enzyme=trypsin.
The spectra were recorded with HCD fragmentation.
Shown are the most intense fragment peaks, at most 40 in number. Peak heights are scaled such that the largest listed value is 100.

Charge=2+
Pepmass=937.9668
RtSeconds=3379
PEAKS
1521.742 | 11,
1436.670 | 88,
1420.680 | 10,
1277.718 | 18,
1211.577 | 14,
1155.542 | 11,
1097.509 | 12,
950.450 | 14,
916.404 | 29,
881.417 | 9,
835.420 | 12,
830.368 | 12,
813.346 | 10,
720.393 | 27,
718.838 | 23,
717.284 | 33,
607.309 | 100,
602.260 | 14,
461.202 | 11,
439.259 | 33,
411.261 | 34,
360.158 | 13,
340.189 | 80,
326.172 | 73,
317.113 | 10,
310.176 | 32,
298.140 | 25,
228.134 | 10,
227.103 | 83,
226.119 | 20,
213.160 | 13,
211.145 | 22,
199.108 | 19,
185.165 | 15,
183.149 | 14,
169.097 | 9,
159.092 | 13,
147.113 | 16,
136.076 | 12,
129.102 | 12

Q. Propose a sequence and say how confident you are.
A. IPEVPQNFDDIPAEYK
How sure: 0.99
Could also be: nothing close

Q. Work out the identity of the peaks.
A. y5 at 607.309, y12 at 1436.670, internal PE at 227.103, b3 at 340.189, internal PEV at 326.172, a4 at 411.261, b4 at 439.259, internal PQNFDD at 717.284, y2 at 310.176, y6 at 720.393, internal PAE at 298.140, y12^2+ at 718.838, b2 at 211.145, internal PQ at 226.119, internal PE-CO at 199.108, y1 at 147.113, y8 at 950.450, a2 at 183.149, internal PQNFD at 602.260, y7 at 835.420, y9 at 1097.509, y1-H2O at 129.102, imm Y at 136.076, b10 at 1155.542, internal PAEY at 461.202, y15^2+ at 881.417, internal PA at 169.097

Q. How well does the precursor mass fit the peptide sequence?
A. With a calculated m/z of 937.9622, the error comes to +4.9 ppm.

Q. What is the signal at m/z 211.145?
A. That's b2 at m/z 211.145, in other words the first 2 residues (IP), charge 1+.

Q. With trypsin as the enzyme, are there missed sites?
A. Zero.

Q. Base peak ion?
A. m/z 607.309: y5, the last 5 residues (PAEYK), charge 1+.